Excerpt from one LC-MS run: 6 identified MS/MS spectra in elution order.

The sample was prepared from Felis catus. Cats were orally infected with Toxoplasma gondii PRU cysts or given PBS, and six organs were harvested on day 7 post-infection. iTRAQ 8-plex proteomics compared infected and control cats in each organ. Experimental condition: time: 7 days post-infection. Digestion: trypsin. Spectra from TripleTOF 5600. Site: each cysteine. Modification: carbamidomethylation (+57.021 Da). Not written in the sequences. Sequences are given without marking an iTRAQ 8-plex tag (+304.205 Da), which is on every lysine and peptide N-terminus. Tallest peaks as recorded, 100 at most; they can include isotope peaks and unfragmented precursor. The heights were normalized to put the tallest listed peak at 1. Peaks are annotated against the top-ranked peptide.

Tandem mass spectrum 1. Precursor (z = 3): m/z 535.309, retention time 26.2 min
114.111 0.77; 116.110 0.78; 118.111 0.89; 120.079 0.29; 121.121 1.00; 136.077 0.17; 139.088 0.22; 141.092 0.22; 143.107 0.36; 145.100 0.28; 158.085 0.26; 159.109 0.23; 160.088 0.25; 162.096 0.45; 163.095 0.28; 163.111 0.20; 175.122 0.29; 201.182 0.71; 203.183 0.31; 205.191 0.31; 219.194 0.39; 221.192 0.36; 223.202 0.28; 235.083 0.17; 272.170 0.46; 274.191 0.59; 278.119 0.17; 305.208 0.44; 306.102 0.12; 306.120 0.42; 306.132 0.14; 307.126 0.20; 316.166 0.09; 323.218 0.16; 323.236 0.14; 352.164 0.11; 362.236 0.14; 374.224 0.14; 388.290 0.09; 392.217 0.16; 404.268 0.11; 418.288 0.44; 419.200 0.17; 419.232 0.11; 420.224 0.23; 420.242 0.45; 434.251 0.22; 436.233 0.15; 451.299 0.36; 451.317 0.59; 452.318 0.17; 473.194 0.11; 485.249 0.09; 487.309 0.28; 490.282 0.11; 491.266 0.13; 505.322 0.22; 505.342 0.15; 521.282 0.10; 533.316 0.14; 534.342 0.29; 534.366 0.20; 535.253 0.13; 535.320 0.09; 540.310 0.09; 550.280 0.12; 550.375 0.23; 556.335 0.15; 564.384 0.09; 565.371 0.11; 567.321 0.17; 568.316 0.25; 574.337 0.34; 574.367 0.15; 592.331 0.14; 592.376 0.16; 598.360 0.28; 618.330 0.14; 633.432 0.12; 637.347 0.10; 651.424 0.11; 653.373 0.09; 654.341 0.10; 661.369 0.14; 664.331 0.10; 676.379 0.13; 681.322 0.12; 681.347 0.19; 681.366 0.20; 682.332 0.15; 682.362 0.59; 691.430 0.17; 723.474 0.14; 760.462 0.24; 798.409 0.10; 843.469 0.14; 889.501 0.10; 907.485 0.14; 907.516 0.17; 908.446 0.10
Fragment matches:
451.317,y1 +K
598.360,y2 +M(+15.99)
418.288,b1 +I
505.322,b2 +S
691.430,b4 +SV
907.516,b6 +SE
487.309,b2-H2O
574.337,b3-H2O
760.462,b5-H2O
889.501,b6-H2O
114.111,tag reporter
116.110,tag reporter
118.111,tag reporter
121.121,tag reporter
452.318,y1+i
Leading candidate: ISSVSEVM(+15.99)K
Probability correct: 0.90
Modified residues: oxidation on M8 | Species: Felis catus

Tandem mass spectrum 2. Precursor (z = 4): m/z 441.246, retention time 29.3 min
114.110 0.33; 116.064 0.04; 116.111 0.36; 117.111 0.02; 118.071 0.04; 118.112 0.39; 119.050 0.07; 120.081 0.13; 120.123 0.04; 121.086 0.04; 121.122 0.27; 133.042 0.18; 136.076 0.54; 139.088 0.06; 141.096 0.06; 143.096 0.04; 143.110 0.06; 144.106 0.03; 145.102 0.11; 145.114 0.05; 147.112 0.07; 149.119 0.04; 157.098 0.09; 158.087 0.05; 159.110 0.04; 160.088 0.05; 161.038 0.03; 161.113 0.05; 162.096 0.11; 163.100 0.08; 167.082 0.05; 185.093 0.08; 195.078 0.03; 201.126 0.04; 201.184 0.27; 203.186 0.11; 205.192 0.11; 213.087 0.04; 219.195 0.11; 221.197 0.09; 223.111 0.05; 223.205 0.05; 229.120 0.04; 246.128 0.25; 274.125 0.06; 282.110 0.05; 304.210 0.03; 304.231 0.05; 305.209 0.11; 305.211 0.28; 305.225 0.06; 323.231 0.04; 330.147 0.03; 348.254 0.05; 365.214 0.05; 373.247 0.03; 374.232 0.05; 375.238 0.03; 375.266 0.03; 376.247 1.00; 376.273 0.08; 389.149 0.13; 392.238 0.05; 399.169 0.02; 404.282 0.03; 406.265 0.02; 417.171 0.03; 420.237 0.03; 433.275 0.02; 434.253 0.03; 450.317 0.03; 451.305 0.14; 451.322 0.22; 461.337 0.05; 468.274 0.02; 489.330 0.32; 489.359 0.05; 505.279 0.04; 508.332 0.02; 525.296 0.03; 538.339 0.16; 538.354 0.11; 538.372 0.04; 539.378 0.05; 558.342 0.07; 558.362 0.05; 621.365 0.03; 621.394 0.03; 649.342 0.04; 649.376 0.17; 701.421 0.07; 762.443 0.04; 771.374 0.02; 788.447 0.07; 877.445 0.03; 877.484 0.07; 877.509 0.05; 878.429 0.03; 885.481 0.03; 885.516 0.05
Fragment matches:
451.322,y1 +K
538.354,y2 +S
701.421,y3 +Y
788.447,y4 +S
885.516,y5 +P
376.247,b1 +A
489.330,b2 +I
649.376,b3 +C
762.443,b4 +I
877.484,b5 +D
434.253,y5-H2O(2+)
348.254,a1
461.337,a2
621.365,a3
389.149,internal-CID
133.042,imm C(cam)
136.076,imm Y
114.110,tag reporter
116.111,tag reporter
117.111,tag reporter
118.112,tag reporter
120.123,tag reporter
121.122,tag reporter
Leading candidate: AICIDPSYSK
Probability correct: 0.99
Modified residues: only the fixed ones | Species: Felis catus

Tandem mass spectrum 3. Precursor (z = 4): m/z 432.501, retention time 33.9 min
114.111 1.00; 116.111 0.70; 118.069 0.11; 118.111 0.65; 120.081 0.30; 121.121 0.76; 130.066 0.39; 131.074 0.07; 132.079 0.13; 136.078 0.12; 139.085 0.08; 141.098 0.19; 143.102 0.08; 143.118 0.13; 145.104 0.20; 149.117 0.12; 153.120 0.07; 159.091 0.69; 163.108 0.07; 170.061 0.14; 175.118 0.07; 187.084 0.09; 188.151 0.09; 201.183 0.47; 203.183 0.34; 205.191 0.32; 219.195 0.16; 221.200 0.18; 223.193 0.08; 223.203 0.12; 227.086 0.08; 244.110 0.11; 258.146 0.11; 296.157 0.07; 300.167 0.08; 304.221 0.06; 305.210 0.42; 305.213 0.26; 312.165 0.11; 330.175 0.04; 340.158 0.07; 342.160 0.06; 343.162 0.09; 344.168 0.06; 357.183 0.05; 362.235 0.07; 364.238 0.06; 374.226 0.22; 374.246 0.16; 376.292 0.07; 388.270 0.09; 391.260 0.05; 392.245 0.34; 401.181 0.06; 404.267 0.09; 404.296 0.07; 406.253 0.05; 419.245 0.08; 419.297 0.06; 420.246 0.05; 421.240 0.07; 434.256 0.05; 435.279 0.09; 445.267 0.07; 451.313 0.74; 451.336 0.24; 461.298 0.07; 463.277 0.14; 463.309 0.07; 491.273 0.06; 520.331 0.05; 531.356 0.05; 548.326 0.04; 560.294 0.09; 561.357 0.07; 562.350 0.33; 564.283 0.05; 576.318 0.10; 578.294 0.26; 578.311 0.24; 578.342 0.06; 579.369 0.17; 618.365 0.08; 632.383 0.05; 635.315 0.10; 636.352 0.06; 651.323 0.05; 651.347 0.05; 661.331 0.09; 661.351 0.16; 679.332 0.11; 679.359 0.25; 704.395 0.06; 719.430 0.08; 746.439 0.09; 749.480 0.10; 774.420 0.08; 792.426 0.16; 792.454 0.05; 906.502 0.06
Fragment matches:
451.313,y1 +K
579.369,y2 +Q
749.480,y4 +GI
392.245,b1 +S
463.277,b2 +A
578.311,b3 +D
679.359,b4 +T
792.454,b5 +L
562.350,y2-NH3
445.267,b2-H2O
560.294,b3-H2O
661.351,b4-H2O
774.420,b5-H2O
435.279,a2
159.091,imm W
305.213,cleaved tag
114.111,tag reporter
116.111,tag reporter
118.111,tag reporter
121.121,tag reporter
Leading candidate: SADTLWGIQK
Probability correct: 0.99
Modified residues: only the fixed ones

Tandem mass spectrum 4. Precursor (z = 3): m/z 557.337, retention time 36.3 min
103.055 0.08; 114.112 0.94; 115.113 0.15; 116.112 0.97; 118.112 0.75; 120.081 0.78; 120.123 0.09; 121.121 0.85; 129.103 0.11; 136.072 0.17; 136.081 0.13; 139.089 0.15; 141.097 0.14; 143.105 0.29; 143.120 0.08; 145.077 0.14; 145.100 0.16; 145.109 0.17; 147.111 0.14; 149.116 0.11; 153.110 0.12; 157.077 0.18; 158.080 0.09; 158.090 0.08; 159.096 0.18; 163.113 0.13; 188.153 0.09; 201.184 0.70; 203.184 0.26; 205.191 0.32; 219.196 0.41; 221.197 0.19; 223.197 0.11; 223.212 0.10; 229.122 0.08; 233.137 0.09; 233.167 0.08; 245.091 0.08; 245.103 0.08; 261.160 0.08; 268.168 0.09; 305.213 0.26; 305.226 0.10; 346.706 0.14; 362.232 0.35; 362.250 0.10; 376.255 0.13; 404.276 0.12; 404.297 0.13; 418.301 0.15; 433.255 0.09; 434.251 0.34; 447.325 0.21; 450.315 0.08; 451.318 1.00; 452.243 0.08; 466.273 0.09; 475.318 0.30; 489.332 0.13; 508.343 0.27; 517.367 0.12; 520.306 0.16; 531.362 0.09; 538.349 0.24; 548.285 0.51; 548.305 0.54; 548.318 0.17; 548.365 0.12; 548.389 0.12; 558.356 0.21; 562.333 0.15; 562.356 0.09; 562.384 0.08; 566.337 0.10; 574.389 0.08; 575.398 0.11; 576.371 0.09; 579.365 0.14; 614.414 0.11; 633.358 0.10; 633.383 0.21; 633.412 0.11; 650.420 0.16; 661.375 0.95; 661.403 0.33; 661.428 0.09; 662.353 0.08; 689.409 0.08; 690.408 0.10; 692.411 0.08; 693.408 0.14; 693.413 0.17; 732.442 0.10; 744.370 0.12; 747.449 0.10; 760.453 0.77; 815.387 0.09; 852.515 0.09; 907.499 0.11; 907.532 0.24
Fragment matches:
451.318,y1 +K
650.420,y3 +AQ
434.251,b1 +E
548.305,b2 +N
661.375,b3 +L
760.453,b4 +V
907.532,b5 +F
562.356,y2-NH3
520.306,a2
633.383,a3
305.213,cleaved tag
114.112,tag reporter
115.113,tag reporter
116.112,tag reporter
118.112,tag reporter
121.121,tag reporter
Leading candidate: ENLVFLAQK
Probability correct: 0.99
Modified residues: only the fixed ones

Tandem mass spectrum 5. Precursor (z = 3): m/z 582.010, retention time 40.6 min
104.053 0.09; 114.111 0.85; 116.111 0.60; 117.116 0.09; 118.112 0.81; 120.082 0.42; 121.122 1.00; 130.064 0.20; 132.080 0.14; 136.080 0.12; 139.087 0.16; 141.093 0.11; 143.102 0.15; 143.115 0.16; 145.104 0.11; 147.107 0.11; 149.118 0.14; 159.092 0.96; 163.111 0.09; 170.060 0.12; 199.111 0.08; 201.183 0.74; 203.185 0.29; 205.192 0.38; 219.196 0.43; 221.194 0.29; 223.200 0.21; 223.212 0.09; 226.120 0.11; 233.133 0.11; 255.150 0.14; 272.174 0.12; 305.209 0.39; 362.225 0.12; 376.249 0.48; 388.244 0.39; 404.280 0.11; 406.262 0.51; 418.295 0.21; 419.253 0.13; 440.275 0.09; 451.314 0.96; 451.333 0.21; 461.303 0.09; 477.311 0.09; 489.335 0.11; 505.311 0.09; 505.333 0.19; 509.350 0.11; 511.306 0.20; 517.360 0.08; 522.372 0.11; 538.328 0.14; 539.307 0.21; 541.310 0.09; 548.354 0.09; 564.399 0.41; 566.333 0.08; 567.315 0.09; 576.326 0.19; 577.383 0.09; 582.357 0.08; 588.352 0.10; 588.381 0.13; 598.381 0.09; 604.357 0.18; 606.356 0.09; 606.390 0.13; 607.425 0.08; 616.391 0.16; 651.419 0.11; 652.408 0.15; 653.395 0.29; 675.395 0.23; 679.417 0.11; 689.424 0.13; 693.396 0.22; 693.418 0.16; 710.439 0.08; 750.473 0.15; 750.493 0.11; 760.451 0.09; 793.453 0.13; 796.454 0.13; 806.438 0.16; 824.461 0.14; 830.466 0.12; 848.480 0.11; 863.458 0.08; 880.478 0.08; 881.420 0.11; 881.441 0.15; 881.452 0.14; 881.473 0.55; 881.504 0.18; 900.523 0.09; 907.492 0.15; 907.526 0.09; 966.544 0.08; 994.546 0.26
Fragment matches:
451.314,y1 +K
564.399,y2 +L
750.473,y3 +W
406.262,b1 +T
505.333,b2 +V
606.390,b3 +T
693.418,b4 +S
824.461,b5 +M
881.473,b6 +G
994.546,b7 +I
675.395,b4-H2O
806.438,b5-H2O
863.458,b6-H2O
796.454,a5
104.053,imm M
159.092,imm W
114.111,tag reporter
116.111,tag reporter
117.116,tag reporter
118.112,tag reporter
121.122,tag reporter
Leading candidate: TVTSMGIWLK
Probability correct: 0.99
Modified residues: only the fixed ones | Species: Felis catus

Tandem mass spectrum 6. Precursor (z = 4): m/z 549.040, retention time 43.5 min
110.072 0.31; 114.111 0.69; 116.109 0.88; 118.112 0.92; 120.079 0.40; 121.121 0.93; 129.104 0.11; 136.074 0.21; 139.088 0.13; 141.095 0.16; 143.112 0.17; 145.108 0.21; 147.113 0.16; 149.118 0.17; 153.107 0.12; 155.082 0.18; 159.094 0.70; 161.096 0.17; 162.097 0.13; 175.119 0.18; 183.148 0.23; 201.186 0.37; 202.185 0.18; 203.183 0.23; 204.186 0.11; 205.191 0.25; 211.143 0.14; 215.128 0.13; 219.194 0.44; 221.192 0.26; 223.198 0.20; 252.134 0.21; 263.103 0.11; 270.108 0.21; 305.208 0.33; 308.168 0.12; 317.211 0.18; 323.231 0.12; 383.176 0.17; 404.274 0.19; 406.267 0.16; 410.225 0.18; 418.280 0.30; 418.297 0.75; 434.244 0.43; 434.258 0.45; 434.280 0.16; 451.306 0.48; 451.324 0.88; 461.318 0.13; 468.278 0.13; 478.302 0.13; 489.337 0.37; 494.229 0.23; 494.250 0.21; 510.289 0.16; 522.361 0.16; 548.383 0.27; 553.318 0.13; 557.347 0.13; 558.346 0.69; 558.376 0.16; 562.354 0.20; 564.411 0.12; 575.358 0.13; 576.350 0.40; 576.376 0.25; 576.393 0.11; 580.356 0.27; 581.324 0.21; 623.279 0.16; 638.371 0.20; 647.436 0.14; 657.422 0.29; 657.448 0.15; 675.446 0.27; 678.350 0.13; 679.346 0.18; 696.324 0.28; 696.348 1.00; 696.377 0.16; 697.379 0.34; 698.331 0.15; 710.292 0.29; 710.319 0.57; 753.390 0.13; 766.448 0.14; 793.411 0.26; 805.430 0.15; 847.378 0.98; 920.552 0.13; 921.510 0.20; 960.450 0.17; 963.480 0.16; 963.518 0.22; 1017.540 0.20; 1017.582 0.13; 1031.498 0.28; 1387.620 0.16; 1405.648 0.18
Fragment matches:
175.119,y1 +R
494.250,y4 +MTS
623.279,y5 +E
710.319,y6 +S
847.378,y7 +H
960.450,y8 +L
1031.498,y9 +A
1405.648,y13
418.297,b1 +L
489.337,b2 +A
576.376,b3 +S
675.446,b4 +V
1387.620,y13-H2O
657.422,b4-H2O
110.072,imm H
114.111,tag reporter
116.109,tag reporter
118.112,tag reporter
121.121,tag reporter
Leading candidate: LASVLGTESALHSEMTSR
Probability correct: 0.99
Modified residues: only the fixed ones | Species: Felis catus